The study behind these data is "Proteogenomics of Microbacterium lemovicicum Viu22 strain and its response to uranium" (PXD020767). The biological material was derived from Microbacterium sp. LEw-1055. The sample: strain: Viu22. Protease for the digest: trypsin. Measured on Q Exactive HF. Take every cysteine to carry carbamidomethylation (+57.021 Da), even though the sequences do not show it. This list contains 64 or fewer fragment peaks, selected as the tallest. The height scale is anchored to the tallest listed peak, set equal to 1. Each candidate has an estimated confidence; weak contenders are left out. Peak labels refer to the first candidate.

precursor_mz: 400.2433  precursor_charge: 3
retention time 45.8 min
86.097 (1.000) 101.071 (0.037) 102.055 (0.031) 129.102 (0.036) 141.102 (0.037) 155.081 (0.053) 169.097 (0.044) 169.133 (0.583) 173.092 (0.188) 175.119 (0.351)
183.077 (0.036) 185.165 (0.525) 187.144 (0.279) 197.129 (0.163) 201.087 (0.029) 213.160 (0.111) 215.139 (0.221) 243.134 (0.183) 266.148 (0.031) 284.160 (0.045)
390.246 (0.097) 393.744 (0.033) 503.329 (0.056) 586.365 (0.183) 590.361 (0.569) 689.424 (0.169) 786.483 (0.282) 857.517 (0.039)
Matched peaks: 175.119 [y1 +R], 390.246 [y3 +SK], 503.329 [y4 +L], 590.361 [y5 +S], 689.424 [y6 +V], 786.483 [y7 +P], 393.744 [y7^2], 857.517 [y8 +A], 213.160 [b2 +VL], 185.165 [a2], 141.102 [AP-CO internal], 169.097 [AP internal], 169.133 [PV-CO internal], 173.092 [EA-CO internal], 183.077 [EA-H2O internal], 197.129 [PV internal], 201.087 [EA internal], 215.139 [LE-CO internal], 243.134 [LE internal], 266.148 [PVS-H2O internal], 284.160 [PVS internal], 86.097 [imm(L/I)], 102.055 [imm(E)]
ID: VLEAPVSLSKR (99%)
Modifications: none
Molecular formula: C53H95N15O16
Calculated monoisotopic mass: 1197.7081 Da
Error: -0.0 ppm
Explained intensity: 89%
Neutral mass: 1197.708 Da
Order not shown by the fragments: V1-L2, S9-K10